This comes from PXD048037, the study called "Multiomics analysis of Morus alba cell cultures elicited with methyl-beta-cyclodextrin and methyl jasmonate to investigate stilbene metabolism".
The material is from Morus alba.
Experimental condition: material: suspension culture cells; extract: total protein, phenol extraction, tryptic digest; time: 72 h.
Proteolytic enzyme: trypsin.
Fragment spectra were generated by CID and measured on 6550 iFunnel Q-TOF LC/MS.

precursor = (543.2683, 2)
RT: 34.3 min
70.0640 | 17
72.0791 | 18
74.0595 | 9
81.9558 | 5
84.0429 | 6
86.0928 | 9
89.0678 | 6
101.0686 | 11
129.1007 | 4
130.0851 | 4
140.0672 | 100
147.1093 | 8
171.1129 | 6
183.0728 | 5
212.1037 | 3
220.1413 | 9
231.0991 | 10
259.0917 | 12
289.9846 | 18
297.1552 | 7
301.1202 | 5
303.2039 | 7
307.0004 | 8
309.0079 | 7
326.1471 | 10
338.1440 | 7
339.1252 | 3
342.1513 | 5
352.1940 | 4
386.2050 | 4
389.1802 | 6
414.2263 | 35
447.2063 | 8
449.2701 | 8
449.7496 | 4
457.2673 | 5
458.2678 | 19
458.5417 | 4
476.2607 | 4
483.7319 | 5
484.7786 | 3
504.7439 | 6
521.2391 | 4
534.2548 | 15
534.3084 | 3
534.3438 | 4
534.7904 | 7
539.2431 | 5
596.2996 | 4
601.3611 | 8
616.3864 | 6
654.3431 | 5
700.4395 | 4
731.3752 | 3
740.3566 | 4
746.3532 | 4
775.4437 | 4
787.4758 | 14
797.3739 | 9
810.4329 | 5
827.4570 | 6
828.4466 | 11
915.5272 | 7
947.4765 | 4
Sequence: unknown